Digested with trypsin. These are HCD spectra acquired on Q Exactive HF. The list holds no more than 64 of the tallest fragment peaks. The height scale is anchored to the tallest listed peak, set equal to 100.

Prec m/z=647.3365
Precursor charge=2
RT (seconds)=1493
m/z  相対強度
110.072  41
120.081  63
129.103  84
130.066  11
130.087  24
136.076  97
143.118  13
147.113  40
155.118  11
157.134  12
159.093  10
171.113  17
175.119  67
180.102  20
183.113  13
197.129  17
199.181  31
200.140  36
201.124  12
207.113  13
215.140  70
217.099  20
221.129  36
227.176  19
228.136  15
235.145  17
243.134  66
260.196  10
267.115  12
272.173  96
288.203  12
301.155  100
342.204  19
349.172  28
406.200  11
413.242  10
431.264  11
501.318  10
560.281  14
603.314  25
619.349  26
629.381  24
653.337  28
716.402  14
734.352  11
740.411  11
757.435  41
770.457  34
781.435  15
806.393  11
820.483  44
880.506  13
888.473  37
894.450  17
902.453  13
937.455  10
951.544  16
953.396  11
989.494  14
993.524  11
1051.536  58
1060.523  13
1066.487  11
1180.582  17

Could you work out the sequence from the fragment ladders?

The precursor ion (m/z 647.3365, charge 2+) has a neutral mass of 1292.658 Da.

Starting from water plus a proton (19.018), the y series reads from the C-terminus:
y1 175.119: +156.101 = R
y? 501.318: +326.199 = a gap that this step does not resolve
y? 629.381: +128.063 = Q
y? 757.435: +128.054 = Q
y? 888.473: +131.038 = M
y? 1051.536: +163.063 = Y
y? 1180.582: +129.046 = E
Spacing between the final y ion and MH+: 113.08 = L/I

b ladder, read from the N-terminal end, beginning with a proton (1.007):
b2 243.134: +242.127 = a gap consistent with E + L/I, or K + N
b3 406.200: +163.066 = Y

From these steps alone: LEYMQQ(326.199 Da)R. L is written for L/I.

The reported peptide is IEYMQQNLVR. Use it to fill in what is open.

The gap of 326.199 is NLV, calculated 326.195.
Total: 1292.655 Da calculated, 1292.658 Da from the precursor.

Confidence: high
Labelled peaks:
136.076 → Imm-Y
215.140 → a2
175.119 → y1
243.134 → b2
1051.536 → y8
757.435 → y6
888.473 → y7
629.381 → y5
1180.582 → y9
740.411 → y6-NH3
406.200 → b3
501.318 → y4